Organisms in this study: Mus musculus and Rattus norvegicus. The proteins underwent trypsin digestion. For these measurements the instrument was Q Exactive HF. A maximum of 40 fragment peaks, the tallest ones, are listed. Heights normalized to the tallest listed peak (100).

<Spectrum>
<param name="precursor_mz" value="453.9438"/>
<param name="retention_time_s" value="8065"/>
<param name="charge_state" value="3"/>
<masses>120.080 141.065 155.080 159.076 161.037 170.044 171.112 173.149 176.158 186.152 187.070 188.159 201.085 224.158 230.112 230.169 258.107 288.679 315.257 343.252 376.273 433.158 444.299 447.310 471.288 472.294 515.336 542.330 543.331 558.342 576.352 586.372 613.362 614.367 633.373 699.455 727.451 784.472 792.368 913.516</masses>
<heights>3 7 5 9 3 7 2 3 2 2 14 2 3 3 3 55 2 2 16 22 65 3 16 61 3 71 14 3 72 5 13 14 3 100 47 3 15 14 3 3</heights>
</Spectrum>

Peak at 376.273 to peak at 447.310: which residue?
Measured gap 71.037 versus residue mass 71.037: a match to alanine (A).

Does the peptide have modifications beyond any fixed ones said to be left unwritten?
Yes, the peptide bears a TMT 6/10/11-plex tag on the N-terminus and a TMT 6/10/11-plex tag on K9.

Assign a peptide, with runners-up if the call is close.
[+229.1629]-LEAALGEAK[+229.1629] (99%)

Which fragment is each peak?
{"int(GE-CO)": 159.08, "int(LG)": 171.11, "int(GE)": 187.07, "int(EA)": 201.09, "y(2) 2+": 224.16, "whole tag": 230.17, "int(GEA)": 258.11, "y(3) 2+": 288.68, "a(1)": 315.26, "b(1)": 343.25, "y(1)": 376.27, "a(2)": 444.30, "y(2)": 447.31, "b(2)": 472.29, "a(3)": 515.34, "b(3)": 543.33, "y(3)-H2O": 558.34, "y(3)": 576.35, "a(4)": 586.37, "b(4)": 614.37, "y(4)": 633.37, "a(5)": 699.46, "b(5)": 727.45, "b(6)": 784.47, "b(7)": 913.52}